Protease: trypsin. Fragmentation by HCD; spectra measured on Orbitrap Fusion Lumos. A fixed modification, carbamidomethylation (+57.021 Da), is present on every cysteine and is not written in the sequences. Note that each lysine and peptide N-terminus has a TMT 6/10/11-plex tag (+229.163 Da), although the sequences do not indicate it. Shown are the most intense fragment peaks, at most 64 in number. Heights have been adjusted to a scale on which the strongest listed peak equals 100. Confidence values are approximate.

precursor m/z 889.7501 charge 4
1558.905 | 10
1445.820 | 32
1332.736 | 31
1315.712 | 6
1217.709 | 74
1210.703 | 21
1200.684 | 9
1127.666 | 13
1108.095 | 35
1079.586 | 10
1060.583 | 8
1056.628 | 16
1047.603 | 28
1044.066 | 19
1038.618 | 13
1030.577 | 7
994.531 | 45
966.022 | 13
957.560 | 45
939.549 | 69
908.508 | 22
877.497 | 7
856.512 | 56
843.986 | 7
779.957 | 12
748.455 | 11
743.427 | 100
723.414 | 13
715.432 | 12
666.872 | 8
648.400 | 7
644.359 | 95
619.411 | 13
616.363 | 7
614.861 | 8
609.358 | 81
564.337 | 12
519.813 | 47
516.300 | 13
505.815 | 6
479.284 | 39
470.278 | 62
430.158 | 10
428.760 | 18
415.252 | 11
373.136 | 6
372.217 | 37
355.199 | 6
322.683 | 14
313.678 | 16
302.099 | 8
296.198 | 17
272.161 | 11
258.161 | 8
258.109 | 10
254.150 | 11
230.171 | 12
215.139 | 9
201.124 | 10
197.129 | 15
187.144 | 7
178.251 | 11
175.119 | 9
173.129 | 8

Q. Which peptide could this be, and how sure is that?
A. GQTQVLTVATLGAVGDEQILDGLGLEESKR
Probability: 99%

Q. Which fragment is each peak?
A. y1 at 175.119, y3 at 619.411, y4 at 748.455, y5 at 877.497, y7 at 1047.603, y9 at 1217.709, y9 2+ at 609.358, y10 at 1332.736, y10 2+ at 666.872, y11 at 1445.820, y11 2+ at 723.414, y12 at 1558.905, y12 2+ at 779.957, y13 2+ at 843.986, y14 2+ at 908.508, y15 2+ at 966.022, y16 2+ at 994.531, y17 2+ at 1044.066, y18 2+ at 1079.586, y19 2+ at 1108.095, b2 at 415.252, b3 at 516.300, b4 at 644.359, b5 at 743.427, b6 at 856.512, b7 at 957.560, b8 at 1056.628, b9 at 1127.666, y7-NH3 at 1030.577, y9-NH3 at 1200.684, y10-NH3 at 1315.712, b7-H2O at 939.549, b8-H2O at 1038.618, b10-H2O at 1210.703, a4 at 616.363, a5 at 715.432, int. TV-CO at 173.129, int. LT-CO at 187.144, int. LT-H2O at 197.129, int. TV at 201.124, int. LT at 215.139, int. TVA-H2O at 254.150, int. EQ at 258.109, int. TVA at 272.161, int. GDE at 302.099, int. DEQ at 373.136, int. GDEQ at 430.158, cleaved tag at 230.171